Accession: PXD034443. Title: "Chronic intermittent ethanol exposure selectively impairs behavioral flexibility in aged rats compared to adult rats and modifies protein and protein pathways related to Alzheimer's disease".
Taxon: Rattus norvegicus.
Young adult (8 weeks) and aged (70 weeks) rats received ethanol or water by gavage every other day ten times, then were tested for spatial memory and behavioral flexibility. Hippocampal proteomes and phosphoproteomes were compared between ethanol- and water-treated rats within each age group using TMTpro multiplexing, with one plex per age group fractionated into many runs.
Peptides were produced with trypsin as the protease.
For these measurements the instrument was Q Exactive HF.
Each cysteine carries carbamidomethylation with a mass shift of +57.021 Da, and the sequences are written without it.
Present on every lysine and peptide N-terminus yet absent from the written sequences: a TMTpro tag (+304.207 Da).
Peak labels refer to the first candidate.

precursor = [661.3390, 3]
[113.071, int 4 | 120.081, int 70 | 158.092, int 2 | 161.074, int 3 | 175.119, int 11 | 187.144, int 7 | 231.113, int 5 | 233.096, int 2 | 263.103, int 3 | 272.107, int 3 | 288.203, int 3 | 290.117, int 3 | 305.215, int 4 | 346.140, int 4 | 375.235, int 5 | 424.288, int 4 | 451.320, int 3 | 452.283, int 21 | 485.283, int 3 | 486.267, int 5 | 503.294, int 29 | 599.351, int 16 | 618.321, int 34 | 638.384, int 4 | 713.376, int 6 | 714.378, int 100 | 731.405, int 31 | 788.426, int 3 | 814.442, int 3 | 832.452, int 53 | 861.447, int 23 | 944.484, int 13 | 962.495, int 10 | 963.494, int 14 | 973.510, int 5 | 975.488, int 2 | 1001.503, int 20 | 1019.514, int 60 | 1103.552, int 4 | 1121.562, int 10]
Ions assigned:
m/z 175.12: y1
m/z 288.20: y2
m/z 375.24: y3
m/z 503.29: y4
m/z 618.32: y5
m/z 731.41: y6
m/z 832.45: y7
m/z 963.49: y8
m/z 1121.56: y10
m/z 452.28: b1
m/z 599.35: b2
m/z 714.38: b3
m/z 861.45: b4
m/z 962.50: b5
m/z 1019.51: b6
m/z 158.09: y1-NH3
m/z 485.28: y4-H2O
m/z 486.27: y4-NH3
m/z 814.44: y7-H2O
m/z 1103.55: y10-H2O
m/z 944.48: b5-H2O
m/z 1001.50: b6-H2O
m/z 424.29: a1
m/z 233.10: int MT
m/z 263.10: int FD
m/z 272.11: int TGM-H2O
m/z 290.12: int TGM
m/z 120.08: F immonium
m/z 305.22: intact tag
ID: FFDFTGMTLDQSLR (confidence 0.99)
Theoretical neutral mass: 1980.9940 Da
Precursor mass error: +0.6 ppm
Cleavages seen: 13 of 13
Order not fixed by the main ion series: none